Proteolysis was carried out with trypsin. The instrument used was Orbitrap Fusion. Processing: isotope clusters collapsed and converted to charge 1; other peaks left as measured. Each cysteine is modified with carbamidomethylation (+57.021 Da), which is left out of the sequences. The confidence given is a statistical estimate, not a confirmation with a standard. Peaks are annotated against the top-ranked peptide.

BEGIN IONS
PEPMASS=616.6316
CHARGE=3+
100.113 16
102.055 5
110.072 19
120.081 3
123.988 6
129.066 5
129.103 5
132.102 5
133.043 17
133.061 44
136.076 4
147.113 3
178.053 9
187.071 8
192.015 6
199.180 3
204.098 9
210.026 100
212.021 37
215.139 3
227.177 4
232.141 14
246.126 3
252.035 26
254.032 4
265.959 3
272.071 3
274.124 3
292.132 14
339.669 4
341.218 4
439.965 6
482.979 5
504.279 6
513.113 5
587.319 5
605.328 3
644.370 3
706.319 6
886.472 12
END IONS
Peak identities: 232.141 -> y2; 644.370 -> y6; 886.472 -> y9; 272.071 -> b2-H2O; 102.055 -> a1; 110.072 -> imm(H); 133.043 -> imm(C(cam))
Likeliest peptide: ECHGDIHLGNAALIDGR (low, 60%)